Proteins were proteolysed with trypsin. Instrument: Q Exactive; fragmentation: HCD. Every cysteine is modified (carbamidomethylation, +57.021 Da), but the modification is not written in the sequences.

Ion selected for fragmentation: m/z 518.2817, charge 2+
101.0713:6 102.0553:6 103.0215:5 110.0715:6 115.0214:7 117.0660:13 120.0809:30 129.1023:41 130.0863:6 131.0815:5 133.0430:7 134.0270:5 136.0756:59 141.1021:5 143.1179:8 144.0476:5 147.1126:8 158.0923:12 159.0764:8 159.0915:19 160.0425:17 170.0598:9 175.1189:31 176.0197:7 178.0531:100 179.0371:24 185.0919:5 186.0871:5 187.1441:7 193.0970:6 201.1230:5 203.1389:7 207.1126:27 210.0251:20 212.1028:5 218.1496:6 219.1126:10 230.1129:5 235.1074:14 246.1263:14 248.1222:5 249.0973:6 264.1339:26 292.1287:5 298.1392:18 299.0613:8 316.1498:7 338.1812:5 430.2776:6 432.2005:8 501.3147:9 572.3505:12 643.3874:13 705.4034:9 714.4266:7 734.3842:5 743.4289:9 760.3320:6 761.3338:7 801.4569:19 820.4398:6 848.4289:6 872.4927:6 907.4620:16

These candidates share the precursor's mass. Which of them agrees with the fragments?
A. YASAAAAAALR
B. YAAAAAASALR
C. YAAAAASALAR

Option A.

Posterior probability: 99%
Fragment ions: {"136.0756": "Imm-Y", "175.1189": "y1", "207.1126": "a2", "801.4569": "y9", "235.1074": "b2", "643.3874": "y7", "572.3505": "y6", "158.0923": "y1-NH3", "501.3147": "y5", "714.4266": "y8", "430.2776": "y4", "872.4927": "y10", "230.1129": "internal ASA", "212.1028": "internal ASA-H2O"}